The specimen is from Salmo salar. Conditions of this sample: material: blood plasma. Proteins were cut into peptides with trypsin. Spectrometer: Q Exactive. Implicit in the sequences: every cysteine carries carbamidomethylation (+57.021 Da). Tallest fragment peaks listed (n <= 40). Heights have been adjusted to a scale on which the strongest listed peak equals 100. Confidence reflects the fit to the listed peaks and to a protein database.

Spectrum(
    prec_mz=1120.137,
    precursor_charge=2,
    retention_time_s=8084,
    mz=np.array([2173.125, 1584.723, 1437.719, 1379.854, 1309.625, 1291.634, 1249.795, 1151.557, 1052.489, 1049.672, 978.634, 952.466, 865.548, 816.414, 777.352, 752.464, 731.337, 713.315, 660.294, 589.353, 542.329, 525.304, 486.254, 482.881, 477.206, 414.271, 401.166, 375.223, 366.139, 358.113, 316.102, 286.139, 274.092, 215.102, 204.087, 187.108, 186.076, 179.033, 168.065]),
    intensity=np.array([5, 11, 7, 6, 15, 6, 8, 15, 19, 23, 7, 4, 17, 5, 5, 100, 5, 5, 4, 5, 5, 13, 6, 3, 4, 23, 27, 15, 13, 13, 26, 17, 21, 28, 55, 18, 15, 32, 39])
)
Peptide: IFSNQSALESLALIPLQGPLK
ID confidence: highly likely
Modifications: none
Chemical formula: C103H171N25O30
Share of listed intensity explained: 32%
Cleavages seen: 7 of 20
Protein: Phospholipid transfer protein-like (LOC106583677, A0A1S3P7R9)
Organism: Salmo salar
Observed mass: 2238.259 Da
Order taken from the database: I1-E9, S10-L11, P15-L16, G18-K21
Peaks accounted for: 414.271 = y4, 477.206 = int(FSNQ), 525.304 = y5-NH3, 542.329 = y5, 660.294 = b6-NH3, 731.337 = b7-NH3, 752.464 = y7, 865.548 = y8, 978.634 = y9, 1049.672 = y10, 1249.795 = y12